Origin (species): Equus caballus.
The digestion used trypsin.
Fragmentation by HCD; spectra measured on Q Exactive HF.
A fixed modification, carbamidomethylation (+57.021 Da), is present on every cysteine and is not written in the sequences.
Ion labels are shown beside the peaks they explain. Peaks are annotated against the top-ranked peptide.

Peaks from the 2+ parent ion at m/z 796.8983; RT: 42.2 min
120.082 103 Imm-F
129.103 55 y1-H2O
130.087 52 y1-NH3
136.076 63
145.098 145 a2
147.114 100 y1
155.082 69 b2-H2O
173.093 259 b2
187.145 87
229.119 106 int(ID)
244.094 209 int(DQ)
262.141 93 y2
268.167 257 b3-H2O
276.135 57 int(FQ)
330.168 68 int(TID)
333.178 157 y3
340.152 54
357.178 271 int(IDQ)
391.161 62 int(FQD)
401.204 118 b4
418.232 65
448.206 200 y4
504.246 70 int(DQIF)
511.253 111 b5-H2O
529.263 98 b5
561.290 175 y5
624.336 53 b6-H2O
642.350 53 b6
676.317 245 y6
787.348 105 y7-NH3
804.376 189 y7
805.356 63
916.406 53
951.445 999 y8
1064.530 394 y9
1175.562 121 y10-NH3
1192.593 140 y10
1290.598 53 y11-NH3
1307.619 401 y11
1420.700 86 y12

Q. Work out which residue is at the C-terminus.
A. Lysine, symbol K.

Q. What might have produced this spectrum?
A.
1. ATIDQIFQDLDADK, probability 99%

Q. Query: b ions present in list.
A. b2, b4, b5 and b6.

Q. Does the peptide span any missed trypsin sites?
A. Missed cleavages: none.

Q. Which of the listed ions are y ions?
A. y1, y2, y3, y4, y5, y6, y7, y8, y9, y10, y11 and y12.